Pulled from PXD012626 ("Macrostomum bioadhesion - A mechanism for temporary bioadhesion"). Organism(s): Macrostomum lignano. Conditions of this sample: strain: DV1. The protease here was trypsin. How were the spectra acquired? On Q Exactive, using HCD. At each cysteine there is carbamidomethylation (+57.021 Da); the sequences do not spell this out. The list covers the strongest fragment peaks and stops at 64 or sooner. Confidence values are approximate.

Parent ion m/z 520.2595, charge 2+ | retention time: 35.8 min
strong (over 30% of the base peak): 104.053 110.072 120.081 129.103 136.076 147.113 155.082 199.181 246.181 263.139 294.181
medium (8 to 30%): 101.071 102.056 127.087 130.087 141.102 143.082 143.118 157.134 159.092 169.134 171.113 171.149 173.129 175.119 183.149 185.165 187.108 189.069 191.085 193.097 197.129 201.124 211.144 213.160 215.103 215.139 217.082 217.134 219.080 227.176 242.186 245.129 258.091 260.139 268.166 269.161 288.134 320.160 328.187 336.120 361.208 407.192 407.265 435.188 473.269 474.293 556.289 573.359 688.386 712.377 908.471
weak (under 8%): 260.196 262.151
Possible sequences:
1) MGYDVIDVK [99%]
Modified residues: none
Molecular formula: C46H74N10O15S
Share of listed intensity explained: 34%
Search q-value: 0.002
From protein: VWFD domain-containing protein (BOX15_Mlig008746g1, A0A267ELT1)
Location: 255-263
Taxon: Macrostomum lignano
Measured neutral mass: 1038.504 Da
Cleavage: one end was not made by the enzyme
Peak annotations:
136.076 imm. Y
129.103 y1-H2O
104.053 imm. M
246.181 y2
147.113 y1
336.120 internal GYD
361.208 y3
130.087 y1-NH3
189.069 b2
908.471 y8
474.293 y4
328.187 internal DVI
435.188 internal GYDV
573.359 y5
688.386 y6